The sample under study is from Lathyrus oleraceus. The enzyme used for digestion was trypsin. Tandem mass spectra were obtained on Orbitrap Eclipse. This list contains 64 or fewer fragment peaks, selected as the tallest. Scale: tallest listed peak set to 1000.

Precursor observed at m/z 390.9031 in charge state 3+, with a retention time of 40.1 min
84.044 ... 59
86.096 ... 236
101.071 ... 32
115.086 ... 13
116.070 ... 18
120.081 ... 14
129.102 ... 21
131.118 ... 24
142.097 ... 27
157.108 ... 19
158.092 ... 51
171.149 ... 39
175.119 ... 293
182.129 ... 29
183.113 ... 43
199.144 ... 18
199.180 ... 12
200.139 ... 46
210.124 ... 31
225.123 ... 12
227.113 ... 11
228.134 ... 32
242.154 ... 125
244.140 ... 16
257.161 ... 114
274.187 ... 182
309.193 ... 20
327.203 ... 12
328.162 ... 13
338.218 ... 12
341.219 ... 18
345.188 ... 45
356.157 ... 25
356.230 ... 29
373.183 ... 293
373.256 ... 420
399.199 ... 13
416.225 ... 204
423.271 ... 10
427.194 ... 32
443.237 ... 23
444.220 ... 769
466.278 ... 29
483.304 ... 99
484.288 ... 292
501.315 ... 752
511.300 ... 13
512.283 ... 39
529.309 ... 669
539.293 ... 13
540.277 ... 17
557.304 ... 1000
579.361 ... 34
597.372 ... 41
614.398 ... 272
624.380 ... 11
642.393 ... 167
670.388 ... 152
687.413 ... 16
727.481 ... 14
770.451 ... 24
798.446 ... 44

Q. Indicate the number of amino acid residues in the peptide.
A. 10 amino acid residues.

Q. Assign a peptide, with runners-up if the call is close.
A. RSEALLQVVR
Reliability: 99%

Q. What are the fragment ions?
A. E-H2O immonium 84.044; L/I immonium 86.096; Q immonium 101.071; y1-H2O 157.108; y1-NH3 158.092; int. VV-CO 171.149; y1 175.119; int. VV 199.144; int. QV-CO 200.139; b2-NH3 227.113; int. QV 228.134; b2 244.140; y2-NH3 257.161; y2 274.187; int. QVV 327.203; int. LQV 341.219; a3 345.188; b3-NH3 356.157; y3-NH3 356.230; b3 373.183; y3 373.256; a4 416.225; b4-NH3 427.194; b4 444.220; y4-H2O 483.304; y4-NH3 484.288; y4 501.315; a5 529.309; b5-H2O 539.293; b5-NH3 540.277; b5 557.304; y5-NH3 597.372; y5 614.398; a6 642.393; b6 670.388; y6 727.481; a7 770.451; b7 798.446

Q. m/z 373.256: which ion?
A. The signal at m/z 373.256 corresponds to y3, namely the last 3 residues (VVR), charge 1+.